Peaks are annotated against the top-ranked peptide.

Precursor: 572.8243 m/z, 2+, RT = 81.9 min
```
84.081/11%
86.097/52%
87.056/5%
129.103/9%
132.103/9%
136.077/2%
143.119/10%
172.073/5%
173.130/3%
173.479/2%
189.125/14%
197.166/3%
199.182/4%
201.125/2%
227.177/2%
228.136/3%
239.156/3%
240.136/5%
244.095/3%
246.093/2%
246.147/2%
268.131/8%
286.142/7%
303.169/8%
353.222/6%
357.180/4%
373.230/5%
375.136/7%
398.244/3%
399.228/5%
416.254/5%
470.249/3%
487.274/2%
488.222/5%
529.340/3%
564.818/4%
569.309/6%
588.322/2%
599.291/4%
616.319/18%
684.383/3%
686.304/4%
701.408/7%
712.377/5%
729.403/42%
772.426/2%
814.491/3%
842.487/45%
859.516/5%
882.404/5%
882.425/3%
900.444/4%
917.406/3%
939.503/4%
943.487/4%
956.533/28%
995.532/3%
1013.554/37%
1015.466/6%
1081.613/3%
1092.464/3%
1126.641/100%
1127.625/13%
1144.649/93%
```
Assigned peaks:
- 132.103: y1 +I
- 189.125: y2 +G
- 303.169: y3 +N
- 416.254: y4 +L
- 529.340: y5 +I
- 772.426: y7 +NE
- 373.230: b3 +KLM
- 487.274: b4 +N
- 616.319: b5 +E
- 729.403: b6 +I
- 842.487: b7 +L
- 956.533: b8 +N
- 1013.554: b9 +G
- 286.142: y3-NH3
- 398.244: y4-H2O
- 399.228: y4-NH3
- 470.249: b4-NH3
- 599.291: b5-NH3
- 712.377: b6-NH3
- 939.503: b8-NH3
- 588.322: a5
- 701.408: a6
- 814.491: a7
- 1144.649: parent
- 172.073: internal-NG
- 199.182: internal-IL-CO
- 227.177: internal-IL
- 228.136: internal-LN
- 244.095: internal-NE
- 246.093: internal-MN
- 357.180: internal-NEI
- 375.136: internal-MNE
- 488.222: internal-LMNE
- 84.081: immonium K-NH3
- 86.097: immonium L/I
- 87.056: immonium N
Top hit: KLMNEILNGI (99%)
Modified residues: none | Calculated monoisotopic mass: 1143.6322 Da | Share of listed intensity explained: 67%

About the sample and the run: This sample is of Homo sapiens origin. Recorded for this sample: run type: fraction series; strain: SK-N-MC expressing HLA-A*02:01; material: cells; health: Ewing sarcoma; treatment: untreated; extract: HLA class I peptides (bb7.2 immunoprecipitation); fraction: 1. Measurement was carried out with no protease digestion. Instrument: Orbitrap Fusion.